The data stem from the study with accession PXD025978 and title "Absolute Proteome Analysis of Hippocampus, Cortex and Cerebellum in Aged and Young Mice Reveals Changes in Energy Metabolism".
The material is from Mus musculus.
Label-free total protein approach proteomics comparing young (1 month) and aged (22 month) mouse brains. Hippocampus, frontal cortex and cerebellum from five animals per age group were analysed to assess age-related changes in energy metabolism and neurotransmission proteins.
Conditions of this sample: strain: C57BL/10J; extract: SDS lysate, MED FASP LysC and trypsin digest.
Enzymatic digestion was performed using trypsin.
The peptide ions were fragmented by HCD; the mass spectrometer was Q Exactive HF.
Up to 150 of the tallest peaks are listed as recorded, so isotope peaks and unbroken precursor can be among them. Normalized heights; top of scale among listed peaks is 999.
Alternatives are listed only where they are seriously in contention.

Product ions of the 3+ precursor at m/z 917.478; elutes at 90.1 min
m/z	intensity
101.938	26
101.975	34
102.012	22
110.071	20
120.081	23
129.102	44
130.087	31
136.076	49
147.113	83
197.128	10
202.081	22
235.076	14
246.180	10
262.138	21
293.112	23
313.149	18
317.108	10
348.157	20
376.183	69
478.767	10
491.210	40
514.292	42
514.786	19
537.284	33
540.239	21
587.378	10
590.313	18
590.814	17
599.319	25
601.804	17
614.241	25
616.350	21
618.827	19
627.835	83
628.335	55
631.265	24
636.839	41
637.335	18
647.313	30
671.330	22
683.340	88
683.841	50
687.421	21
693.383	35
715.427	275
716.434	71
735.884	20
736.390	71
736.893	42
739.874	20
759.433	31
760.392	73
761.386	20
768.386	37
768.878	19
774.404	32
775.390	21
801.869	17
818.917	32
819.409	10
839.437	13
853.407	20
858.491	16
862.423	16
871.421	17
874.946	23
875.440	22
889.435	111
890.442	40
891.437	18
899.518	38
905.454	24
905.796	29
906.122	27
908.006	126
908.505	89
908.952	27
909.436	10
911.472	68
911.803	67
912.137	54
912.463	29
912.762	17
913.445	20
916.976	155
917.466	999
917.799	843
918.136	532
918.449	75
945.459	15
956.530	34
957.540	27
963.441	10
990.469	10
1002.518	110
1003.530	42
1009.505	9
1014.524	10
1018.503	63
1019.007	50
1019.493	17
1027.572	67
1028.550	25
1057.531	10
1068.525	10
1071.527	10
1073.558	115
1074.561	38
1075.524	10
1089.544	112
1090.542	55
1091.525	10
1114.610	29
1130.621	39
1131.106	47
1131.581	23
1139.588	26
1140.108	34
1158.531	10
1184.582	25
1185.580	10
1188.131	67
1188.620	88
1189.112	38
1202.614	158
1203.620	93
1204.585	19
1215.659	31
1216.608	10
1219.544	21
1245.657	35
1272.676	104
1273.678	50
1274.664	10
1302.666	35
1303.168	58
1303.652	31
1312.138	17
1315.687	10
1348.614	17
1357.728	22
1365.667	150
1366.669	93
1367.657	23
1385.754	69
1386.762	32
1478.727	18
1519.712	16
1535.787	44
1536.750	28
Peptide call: GLFRAAVPSGASTGIYEALELRDNDK (0.99)
Modifications: none | Chemical formula: C120H192N34O40 | Calculated mass: 2749.4035 Da | Matched intensity: 45% | Bonds covered: 19 of 25 | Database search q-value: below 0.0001 | Stretches of unproven order: G1-A6, P8-S9
Matched peaks: 120.08 = immonium F | 129.10 = y1-H2O | 130.09 = y1-NH3 | 136.08 = immonium Y | 147.11 = y1 | 197.13 = int(VP) | 262.14 = y2 | 293.11 = int(YE) | 313.15 = int(PSGA) | 376.18 = y3 | 478.77 = b10 2+ | 491.21 = y4 | 514.29 = b11 2+ | 537.28 = y9 2+ | 599.32 = b6-NH3 | 601.80 = y10 2+ | 616.35 = b6 | 627.84 = b14-H2O 2+ | 628.34 = b14-H2O 2+ isotope | 636.84 = b14 2+ | 637.34 = b14 2+ isotope | 647.31 = y5 | 683.34 = y11 2+ | 683.84 = y11 2+ isotope | 693.38 = b15 2+ | 715.43 = b7 | 716.43 = b7 isotope | 739.87 = y12 2+ | 760.39 = y6 | 768.39 = y13 2+ | 818.92 = y14 2+ | 839.44 = b17 2+ | 853.41 = y15-H2O 2+ | 862.42 = y15 2+ | 871.42 = y7-H2O | 874.95 = b18 2+ | 875.44 = b18 2+ isotope | 889.44 = y7 | 890.44 = y7 isotope | 899.52 = b9 | 911.47 = precursor-H2O 3+ | 911.80 = precursor-H2O 3+ isotope | 912.14 = precursor-H2O 3+ 2nd isotope | 912.46 = precursor-H2O 3+ 3rd isotope | 956.53 = b10 | 957.54 = b10 isotope | 1002.52 = y8 | 1003.53 = y8 isotope | 1009.51 = y19-H2O 2+ | 1018.50 = y19 2+ | 1019.01 = y19 2+ isotope | 1027.57 = b11 | 1073.56 = y9 | 1074.56 = y9 isotope | 1114.61 = b12 | 1130.62 = b22 2+ | 1184.58 = y10-H2O | 1185.58 = y10-H2O isotope | 1188.13 = b23 2+ | 1202.61 = y10 | 1203.62 = y10 isotope | 1215.66 = b13 | 1272.68 = b14 | 1273.68 = b14 isotope | 1302.67 = b25 2+ | 1303.17 = b25 2+ isotope | 1348.61 = y11-NH3 | 1365.67 = y11 | 1366.67 = y11 isotope | 1385.75 = b15 | 1386.76 = b15 isotope | 1478.73 = y12 | 1535.79 = y13